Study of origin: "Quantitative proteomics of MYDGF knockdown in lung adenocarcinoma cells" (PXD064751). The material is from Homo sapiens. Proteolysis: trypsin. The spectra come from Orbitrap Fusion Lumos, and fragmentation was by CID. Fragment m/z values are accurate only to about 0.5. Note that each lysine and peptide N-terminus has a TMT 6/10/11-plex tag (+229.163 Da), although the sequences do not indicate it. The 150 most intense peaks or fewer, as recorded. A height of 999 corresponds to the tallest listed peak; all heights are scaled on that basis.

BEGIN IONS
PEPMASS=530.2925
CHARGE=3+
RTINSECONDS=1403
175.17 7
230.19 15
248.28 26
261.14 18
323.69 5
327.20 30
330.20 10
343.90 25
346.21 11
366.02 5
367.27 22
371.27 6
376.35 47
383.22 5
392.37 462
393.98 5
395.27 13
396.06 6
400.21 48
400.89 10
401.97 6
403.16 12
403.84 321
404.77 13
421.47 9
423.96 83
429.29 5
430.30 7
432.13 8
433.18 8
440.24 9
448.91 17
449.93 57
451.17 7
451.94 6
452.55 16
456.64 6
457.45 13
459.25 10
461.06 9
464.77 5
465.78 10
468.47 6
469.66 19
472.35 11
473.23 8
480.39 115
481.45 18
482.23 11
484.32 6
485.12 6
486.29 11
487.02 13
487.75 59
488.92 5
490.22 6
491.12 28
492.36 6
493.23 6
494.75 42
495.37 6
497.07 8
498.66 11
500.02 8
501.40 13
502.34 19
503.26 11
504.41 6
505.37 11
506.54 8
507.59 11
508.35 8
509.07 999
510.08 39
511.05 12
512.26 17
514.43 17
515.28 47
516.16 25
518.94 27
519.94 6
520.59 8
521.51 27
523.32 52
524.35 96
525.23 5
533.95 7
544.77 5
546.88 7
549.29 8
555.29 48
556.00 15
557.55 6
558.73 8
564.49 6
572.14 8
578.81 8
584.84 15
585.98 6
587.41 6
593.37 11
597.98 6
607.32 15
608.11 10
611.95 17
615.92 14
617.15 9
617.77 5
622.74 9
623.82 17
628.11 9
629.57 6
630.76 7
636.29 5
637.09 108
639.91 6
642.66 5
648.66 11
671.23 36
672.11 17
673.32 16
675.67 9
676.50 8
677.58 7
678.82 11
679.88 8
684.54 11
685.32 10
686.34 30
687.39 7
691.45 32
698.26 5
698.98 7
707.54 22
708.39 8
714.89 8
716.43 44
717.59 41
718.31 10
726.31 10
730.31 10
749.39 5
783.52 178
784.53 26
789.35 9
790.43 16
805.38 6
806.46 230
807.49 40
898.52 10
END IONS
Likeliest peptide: HLPNDPM(diox)FK
Probability: 90%
Runners-up: none found
Formula: C66[13C]8H115N15[15N]2O19S; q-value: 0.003; From protein: Citrate synthase, mitochondrial (CS, O75390); Residues: 367-375; Neutral mass: 1587.856 Da
Assigned peaks:
376.35,y1
523.32,y2
686.34,y3
343.90,y3^2
783.52,y4
392.37,y4^2
449.93,y5^2
555.29,y7^2
367.27,b1
480.39,b2
691.45,b4
806.46,b5
403.84,b5^2
524.35,p-H2O^3
481.45,b2 M+1
687.39,y3 M+1
784.53,y4 M+1
807.49,b5 M+1